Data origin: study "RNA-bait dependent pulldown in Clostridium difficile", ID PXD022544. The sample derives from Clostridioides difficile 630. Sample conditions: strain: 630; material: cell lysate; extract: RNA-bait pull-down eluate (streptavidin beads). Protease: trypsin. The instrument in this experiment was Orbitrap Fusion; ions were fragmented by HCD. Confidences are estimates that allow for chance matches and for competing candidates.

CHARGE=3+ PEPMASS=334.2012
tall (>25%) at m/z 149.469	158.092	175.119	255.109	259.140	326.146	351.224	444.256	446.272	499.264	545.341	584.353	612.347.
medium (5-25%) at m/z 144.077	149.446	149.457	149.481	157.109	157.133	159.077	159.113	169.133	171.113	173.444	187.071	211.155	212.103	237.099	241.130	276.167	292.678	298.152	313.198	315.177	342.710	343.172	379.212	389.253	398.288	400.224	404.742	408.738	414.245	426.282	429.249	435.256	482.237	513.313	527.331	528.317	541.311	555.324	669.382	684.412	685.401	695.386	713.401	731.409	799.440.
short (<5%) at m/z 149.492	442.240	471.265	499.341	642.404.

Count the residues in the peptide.
Peptide length = 9 residues.

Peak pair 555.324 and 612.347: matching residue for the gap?
The spacing of 57.023 matches glycine (G), whose residue mass is 57.021.

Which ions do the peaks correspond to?
mz,ion
157.109,y1-H2O
157.133,a2
158.092,y1-NH3
159.077,int(AD-CO)
171.113,int(GI)
175.119,y1
187.071,int(AD)
259.140,y2-NH3
276.167,y2
313.198,int(RVG)
342.710,y6-NH3²⁺
343.172,int(ADR)
351.224,y6²⁺
389.253,y3
400.224,y7-NH3²⁺
404.742,b8-H2O²⁺
408.738,y7²⁺
426.282,int(RVGI)
429.249,y4-NH3
435.256,y8-H2O²⁺
442.240,int(ADRV)
444.256,y8²⁺
446.272,y4
527.331,y5-H2O
528.317,y5-NH3
545.341,y5
555.324,b5
584.353,a6
612.347,b6
684.412,y6-NH3
799.440,y7-NH3

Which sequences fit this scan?
IADRVGITR (prob. 0.99)

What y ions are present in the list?
y1, y2, y3, y4, y5, y6, y7 and y8.

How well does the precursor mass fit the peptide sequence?
Error in ppm: -0.8 (calculated m/z 334.2015).

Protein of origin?
Global transcriptional regulator CodY (codY, Q18BE1), residues 207 to 215.